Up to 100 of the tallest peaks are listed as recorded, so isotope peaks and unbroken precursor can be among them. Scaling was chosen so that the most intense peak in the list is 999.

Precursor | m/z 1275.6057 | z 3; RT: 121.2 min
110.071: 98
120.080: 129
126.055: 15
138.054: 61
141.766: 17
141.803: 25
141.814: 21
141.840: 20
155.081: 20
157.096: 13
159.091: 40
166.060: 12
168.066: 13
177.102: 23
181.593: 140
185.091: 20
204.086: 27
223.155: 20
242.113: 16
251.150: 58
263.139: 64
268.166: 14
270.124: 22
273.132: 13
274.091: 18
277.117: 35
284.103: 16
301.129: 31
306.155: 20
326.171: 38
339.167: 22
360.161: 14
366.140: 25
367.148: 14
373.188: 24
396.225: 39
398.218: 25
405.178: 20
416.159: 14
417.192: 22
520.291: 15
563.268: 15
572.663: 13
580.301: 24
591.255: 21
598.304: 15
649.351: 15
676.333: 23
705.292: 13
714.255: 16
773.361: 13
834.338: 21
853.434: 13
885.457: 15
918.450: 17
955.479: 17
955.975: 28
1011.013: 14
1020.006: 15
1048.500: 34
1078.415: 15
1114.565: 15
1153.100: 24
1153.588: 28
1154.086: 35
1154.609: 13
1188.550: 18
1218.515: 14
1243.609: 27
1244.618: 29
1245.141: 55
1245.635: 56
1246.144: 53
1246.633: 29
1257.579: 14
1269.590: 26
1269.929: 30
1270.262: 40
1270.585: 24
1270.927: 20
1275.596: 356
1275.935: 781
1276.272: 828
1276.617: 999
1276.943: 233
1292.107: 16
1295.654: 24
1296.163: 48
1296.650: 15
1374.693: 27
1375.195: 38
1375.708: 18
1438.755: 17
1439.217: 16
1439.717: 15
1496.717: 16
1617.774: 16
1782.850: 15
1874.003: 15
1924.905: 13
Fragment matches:
y2 +PF	263.139
y7	918.450
y10 +PLD	1243.609
y16++	955.479
y20++	1153.100
y22++ +PS	1245.141
y23++ +T	1295.654
y25++ +GT	1374.693
y30++	1617.774
b4	405.178
b5 +W	591.255
b6 +N	705.292
b7 +E	834.338
y3-H2O	373.188
y17-NH3++	1011.013
prec-H2O+++	1269.590
prec+++	1275.596
internal SPG	242.113
internal PGL	268.166
internal PAH	306.155
internal PLD	326.171
internal PSPG	339.167
internal PGLQ	396.225
internal DYH	416.159
internal PAHLT	520.291
imm(H)	110.071
imm(F)	120.080
imm(W)	159.091
y16++ isotope	955.975
y10 isotope	1244.618
y22++ isotope	1245.635
y22++ 2nd isotope	1246.144
prec-H2O+++ isotope	1269.929
prec-H2O+++ 2nd isotope	1270.262
prec+++ isotope	1275.935
prec+++ 2nd isotope	1276.272
prec+++ 3rd isotope	1276.617
y23++ isotope	1296.163
y25++ isotope	1375.195
y25++ 2nd isotope	1375.708
Matches:
1. AGFEWNEDGAGTTPSPGLQPAHLTFPLDYHLNQPF (confidence 90%)
Modified residues: none | Formula: C176H246N44O53 | Mass error: +1.2 ppm | Matched intensity: 73% | Cleavages seen: 12 of 34 | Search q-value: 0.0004 | From protein: Pigment epithelium-derived factor (SERPINF1, P36955) | Position in protein: 360-394 | Protein's organism: Homo sapiens | Cleavage: one end was not made by the enzyme | Stretches of unproven order: A1-E4, D8-A10, G11-T12, P14-S15, P16-Q19, P20-F25, P26-D28, Y29-Q33, P34-F35

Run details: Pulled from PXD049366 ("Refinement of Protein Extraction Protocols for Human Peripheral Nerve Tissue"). The sample under study is from Homo sapiens. The sample: material: sural nerve tissue, fresh frozen; extract: RIPA buffer then 8 M urea, Bullet Blender; dose: 10000 µg tissue. The digest was prepared with trypsin. Fragmentation by HCD; spectra measured on Orbitrap Eclipse.